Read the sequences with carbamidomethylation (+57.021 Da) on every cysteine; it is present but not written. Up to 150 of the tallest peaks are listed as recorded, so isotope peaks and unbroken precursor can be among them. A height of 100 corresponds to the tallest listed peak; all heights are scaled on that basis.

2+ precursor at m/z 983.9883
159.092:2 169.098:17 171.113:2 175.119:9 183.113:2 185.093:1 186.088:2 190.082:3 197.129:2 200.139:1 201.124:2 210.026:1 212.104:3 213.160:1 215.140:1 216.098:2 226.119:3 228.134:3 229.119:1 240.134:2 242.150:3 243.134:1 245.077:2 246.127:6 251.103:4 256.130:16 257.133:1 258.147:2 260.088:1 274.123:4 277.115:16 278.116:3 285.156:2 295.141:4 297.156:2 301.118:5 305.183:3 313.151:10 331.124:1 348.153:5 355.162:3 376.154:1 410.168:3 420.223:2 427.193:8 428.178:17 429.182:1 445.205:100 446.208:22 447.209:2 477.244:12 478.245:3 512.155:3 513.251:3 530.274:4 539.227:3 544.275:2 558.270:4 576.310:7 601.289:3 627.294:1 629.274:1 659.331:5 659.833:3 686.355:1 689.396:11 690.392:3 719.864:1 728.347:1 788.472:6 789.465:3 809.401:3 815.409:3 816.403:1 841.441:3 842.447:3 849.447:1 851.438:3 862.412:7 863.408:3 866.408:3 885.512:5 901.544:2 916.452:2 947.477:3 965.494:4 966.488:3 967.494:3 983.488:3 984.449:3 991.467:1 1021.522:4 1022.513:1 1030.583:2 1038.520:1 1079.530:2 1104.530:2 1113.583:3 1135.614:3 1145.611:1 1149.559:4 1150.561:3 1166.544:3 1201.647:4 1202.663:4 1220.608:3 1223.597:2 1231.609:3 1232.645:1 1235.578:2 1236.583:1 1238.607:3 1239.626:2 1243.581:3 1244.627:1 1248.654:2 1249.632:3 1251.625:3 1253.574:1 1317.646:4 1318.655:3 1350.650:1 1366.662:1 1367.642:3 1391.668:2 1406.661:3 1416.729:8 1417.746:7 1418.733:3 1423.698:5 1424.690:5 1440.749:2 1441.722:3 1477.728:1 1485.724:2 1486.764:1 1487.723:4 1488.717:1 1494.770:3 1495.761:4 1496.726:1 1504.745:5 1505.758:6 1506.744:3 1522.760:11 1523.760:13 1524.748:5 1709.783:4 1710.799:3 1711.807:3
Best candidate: CLNGLKETYSSLGVPASGN
ID confidence: probable, 95%
Next best: none close
Theoretical neutral mass: 1965.9466 Da
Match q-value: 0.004
Peptide ends: one end was not made by the enzyme
Order taken from the database: C1-L2, N3-L5, K6-E7, G18-N19
Peak assignments:
* 169.098 = int. PA
* 171.113 = int. GL
* 183.113 = int. SL-H2O
* 190.082 = y2
* 197.129 = int. VP
* 200.139 = int. LN-CO
* 201.124 = int. SL
* 216.098 = int. ASG
* 228.134 = int. LN
* 240.134 = int. KE-H2O
* 246.127 = a2
* 251.103 = int. YS
* 256.130 = int. PAS
* 257.133 = int. PAS M+1
* 258.147 = int. KE
* 260.088 = y3-NH3
* 274.123 = b2
* 277.115 = y3
* 278.116 = y3 M+1
* 285.156 = int. LNG
* 313.151 = int. PASG
* 331.124 = y4-NH3
* 348.153 = y4
* 427.193 = y5-H2O
* 428.178 = y5-NH3
* 429.182 = y5-NH3 M+1
* 445.205 = y5
* 446.208 = y5 M+1
* 447.209 = y5 M+2
* 530.274 = a5
* 544.275 = y6
* 558.270 = b5
* 601.289 = y7
* 627.294 = b11++
* 815.409 = b7
* 916.452 = b8
* 1079.530 = b9
* 1166.544 = b10
* 1235.578 = b11-H2O
* 1236.583 = b11-H2O M+1
* 1253.574 = b11
* 1366.662 = b12
* 1391.668 = y14-H2O
* 1406.661 = b13-NH3
* 1423.698 = b13
* 1424.690 = b13 M+1
* 1494.770 = a14
* 1495.761 = a14 M+1
* 1504.745 = b14-H2O
* 1505.758 = b14-H2O M+1
* 1522.760 = b14
* 1523.760 = b14 M+1

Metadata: The protease here was trypsin. Instrument | Q Exactive.